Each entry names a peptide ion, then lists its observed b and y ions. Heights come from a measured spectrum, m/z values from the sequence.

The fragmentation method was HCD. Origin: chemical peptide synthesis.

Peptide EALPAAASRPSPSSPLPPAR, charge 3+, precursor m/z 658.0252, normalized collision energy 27
175.119/1 y1, 201.087/20 b2, 220.634/1 y4++, 314.171/5 b3, 325.703/3 y6++, 343.209/1 y3, 369.219/1 y7++, 411.224/1 b4,
440.262/6 y4, 461.261/1 y9++, 482.261/1 b5, 553.298/1 b6, 553.304/1 y11++, 624.335/1 b7, 631.354/1 y12++, 650.398/4 y6,
674.870/6 y13++, 710.389/13 y14++, 745.907/23 y15++, 781.426/18 y16++, 815.433/1 b17++, 824.462/1 y8, 829.952/100 y17++, 886.494/3 y18++,
921.515/1 y9, 922.013/1 y19++, 1051.553/1 b11, 1105.600/1 y11, 1322.670/1 b14

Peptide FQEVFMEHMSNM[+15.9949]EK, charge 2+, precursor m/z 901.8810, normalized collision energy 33
147.113/9 y1, 276.134/100 b2, 405.177/86 b3, 423.191/8 y3, 446.686/2 y7++, 504.245/16 b4, 537.234/7 y4, 576.728/2 y9++,
624.266/19 y5, 650.262/9 y10++, 651.314/4 b5, 699.796/6 y11++, 755.306/24 y6, 764.307/10 b12++, 764.317/10 y12++, 782.354/2 b6,
892.365/23 y7, 911.397/2 b7, 1021.408/17 y8, 1048.456/5 b8, 1152.448/20 y9, 1179.496/3 b9, 1266.528/2 b10, 1299.517/28 y10,
1380.571/5 b11, 1398.585/10 y11, 1527.607/12 b12, 1527.628/12 y12, 1656.649/2 b13

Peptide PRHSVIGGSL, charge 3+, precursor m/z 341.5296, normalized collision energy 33
110.071/7 immonium H, 132.102/52 y1, 196.114/5 b3++, 219.134/8 y2, 239.630/37 b4++, 254.161/19 b2, 289.164/27 b5++, 345.706/4 b6++,
374.217/9 b7++, 391.220/17 b3, 402.727/5 b8++, 446.243/1 b9++, 478.252/60 b4, 577.320/100 b5, 690.405/7 b6, 747.426/3 b7,
804.448/17 b8

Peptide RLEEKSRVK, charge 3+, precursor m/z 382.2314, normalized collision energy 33
147.113/41 y1, 245.161/2 y4++, 246.181/3 y2, 270.192/40 b2, 309.208/4 y5++, 373.730/4 y6++, 399.235/75 b3, 402.282/7 y3,
438.251/4 y7++, 450.257/19 b7++, 489.314/100 y4, 499.791/4 b8++, 528.278/29 b4, 617.409/18 y5, 656.373/7 b5, 743.405/3 b6,
746.452/5 y6

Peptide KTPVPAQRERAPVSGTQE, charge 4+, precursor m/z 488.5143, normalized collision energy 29
148.060/100 y1, 230.150/44 b2, 276.119/3 y2, 327.203/1 b3, 426.271/2 b4, 477.612/5 b13+++, 506.623/7 b14+++, 525.630/28 b15+++,
559.313/78 b16+++, 601.999/18 b17+++, 608.318/1 y17+++, 763.390/2 y14++, 838.466/16 b16++

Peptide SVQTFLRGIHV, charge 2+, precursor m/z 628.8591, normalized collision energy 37
118.086/3 y1, 187.108/48 b2, 255.145/100 y2, 315.166/20 b3, 368.229/4 y3, 416.214/7 b4, 421.256/2 y7++, 425.251/13 y4,
445.248/3 b8++, 471.780/3 y8++, 535.809/13 y9++, 570.320/6 b10++, 581.352/16 y5, 585.343/5 y10++, 694.436/26 y6, 832.468/7 b7,
841.504/47 y7, 889.489/25 b8, 942.552/89 y8, 1002.573/38 b9, 1070.611/70 y9, 1139.632/2 b10

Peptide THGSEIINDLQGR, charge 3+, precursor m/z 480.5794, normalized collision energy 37
175.119/39 y1, 232.140/20 y2, 239.114/62 b2, 296.135/24 b3, 360.199/59 y3, 383.167/16 b4, 473.283/75 y4, 512.210/94 b5,
588.310/47 y5, 625.294/71 b6, 702.353/100 y6, 815.437/14 y7

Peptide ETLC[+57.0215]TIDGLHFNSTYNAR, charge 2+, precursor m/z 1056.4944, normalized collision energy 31
175.119/27 y1, 231.098/16 b2, 246.156/9 y2, 344.182/14 b3, 360.199/10 y3, 555.260/18 y9++, 624.310/9 y5, 640.313/19 y11++,
697.826/14 y12++, 711.342/25 y6, 754.368/9 y13++, 804.892/14 y14++, 825.385/48 y7, 884.907/24 y15++, 941.449/14 y16++, 972.453/73 y8,
1109.512/100 y9, 1140.535/14 b10, 1222.596/16 y10, 1279.618/73 y11, 1394.645/84 y12, 1507.729/19 y13, 1608.776/24 y14, 1768.807/21 y15

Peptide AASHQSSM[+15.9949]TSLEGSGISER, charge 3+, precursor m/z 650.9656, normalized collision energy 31
143.081/3 b2, 175.119/11 y1, 230.114/2 b3, 304.162/2 y2, 324.669/2 y6++, 367.172/4 b4, 391.194/20 y3, 408.669/6 b8++,
459.193/7 b9++, 495.231/6 b5, 502.709/3 b10++, 504.278/7 y4, 561.299/25 y5, 582.263/7 b6, 641.801/16 y12++, 648.331/20 y6,
652.283/5 b13++, 669.295/6 b7, 705.353/100 y7, 834.395/72 y8, 917.378/6 b9, 947.479/30 y9, 1004.410/11 b10, 1034.511/6 y10,
1117.494/6 b11, 1135.559/4 y11

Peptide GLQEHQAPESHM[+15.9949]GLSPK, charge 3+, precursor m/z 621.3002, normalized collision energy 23
171.113/23 b2, 244.166/39 y2, 299.171/29 b3, 331.198/22 y3, 393.202/22 y7++, 428.214/16 b4, 436.718/100 y8++, 495.736/16 b9++,
501.303/17 y5, 549.766/90 y10++, 565.273/55 b5, 585.285/38 y11++, 607.781/37 b11++, 648.339/30 y6, 649.314/52 y12++, 681.299/34 b12++,
693.331/26 b6, 717.843/83 y13++, 764.369/56 b7, 766.352/45 b14++, 782.365/66 y14++, 809.868/64 b15++, 846.394/62 y15++, 872.429/10 y8,
990.464/52 b9

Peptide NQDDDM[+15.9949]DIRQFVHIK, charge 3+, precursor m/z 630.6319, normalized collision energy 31
147.113/27 y1, 243.109/30 b2, 260.197/27 y2, 397.256/14 y3, 464.280/19 y7++, 520.822/91 y8++, 578.335/7 y9++, 651.853/26 y10++,
709.366/27 y11++, 766.880/66 y12++, 824.393/100 y13++

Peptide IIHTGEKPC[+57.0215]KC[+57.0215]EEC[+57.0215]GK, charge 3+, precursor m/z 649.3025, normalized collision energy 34
147.113/13 y1, 204.134/14 y2, 364.165/24 y3, 364.234/27 b3, 584.233/16 y9++, 648.281/15 y10++, 741.313/27 y12++, 779.441/7 b7,
782.281/28 y6, 791.837/100 y13++, 860.366/53 y14++, 910.376/8 y7, 1167.459/49 y9

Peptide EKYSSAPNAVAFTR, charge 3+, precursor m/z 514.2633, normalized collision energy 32
175.119/14 y1, 258.145/4 b2, 276.167/5 y2, 382.185/1 b7++, 421.208/1 b3, 423.235/23 y3, 438.240/10 y8++, 439.206/1 b8++,
474.725/1 b9++, 494.272/100 y4, 593.341/36 y5, 595.272/2 b5, 633.312/26 b12++, 664.378/24 y6, 666.309/13 b6, 778.421/16 y7,
875.473/5 y8, 877.405/9 b8, 948.442/7 b9